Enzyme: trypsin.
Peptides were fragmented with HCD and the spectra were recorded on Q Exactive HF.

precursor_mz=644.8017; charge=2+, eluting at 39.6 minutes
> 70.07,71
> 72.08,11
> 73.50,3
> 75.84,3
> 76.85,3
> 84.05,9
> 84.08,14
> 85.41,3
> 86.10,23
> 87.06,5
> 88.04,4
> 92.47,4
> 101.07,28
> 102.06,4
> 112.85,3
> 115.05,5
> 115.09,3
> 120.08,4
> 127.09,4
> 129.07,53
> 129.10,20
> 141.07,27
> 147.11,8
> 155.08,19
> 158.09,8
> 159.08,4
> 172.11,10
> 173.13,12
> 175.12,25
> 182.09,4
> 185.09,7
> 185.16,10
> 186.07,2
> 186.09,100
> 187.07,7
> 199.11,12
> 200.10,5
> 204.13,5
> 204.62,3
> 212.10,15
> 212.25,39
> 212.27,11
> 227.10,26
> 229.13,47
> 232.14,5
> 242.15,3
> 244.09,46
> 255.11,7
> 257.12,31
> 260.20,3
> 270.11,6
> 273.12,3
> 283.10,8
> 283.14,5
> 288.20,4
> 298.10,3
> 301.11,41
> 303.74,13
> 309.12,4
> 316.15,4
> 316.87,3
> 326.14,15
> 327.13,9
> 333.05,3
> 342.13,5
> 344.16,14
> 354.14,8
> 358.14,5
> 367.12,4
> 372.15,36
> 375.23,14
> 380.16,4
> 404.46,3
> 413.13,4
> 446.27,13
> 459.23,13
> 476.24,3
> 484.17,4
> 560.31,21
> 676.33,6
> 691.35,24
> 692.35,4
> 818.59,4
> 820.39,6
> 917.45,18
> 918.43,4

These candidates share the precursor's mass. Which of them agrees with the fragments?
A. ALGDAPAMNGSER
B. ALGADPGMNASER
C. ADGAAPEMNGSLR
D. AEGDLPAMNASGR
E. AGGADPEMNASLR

Answer E: AGGADPEMNASLR. b and y ions matched to peaks: 2 for A, 2 for B, 5 for C, 2 for D and 13 for E.

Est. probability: 99%
Assignments:
70.07 imm(P)
84.05 imm(E-18)
86.10 imm(L/I)
87.06 imm(N)
88.04 imm(D)
101.07 a(2)
102.06 imm(E)
115.05 internal GG
129.07 b(2)
141.07 internal AS-18
158.09 a(3)
159.08 internal AS
175.12 y(1)
186.09 b(3)
187.07 internal AD
199.11 internal PE-28
227.10 internal PE
229.13 a(4)
244.09 internal GAD
255.11 internal NAS-18
257.12 b(4)
273.12 internal NAS
288.20 y(2)
301.11 internal GGAD
342.13 internal DPE
344.16 a(5)
354.14 b(5)-18
358.14 internal PEM
372.15 b(5)
375.23 y(3)
446.27 y(4)
459.23 y(8)^2
560.31 y(5)
691.35 y(6)
820.39 y(7)
917.45 y(8)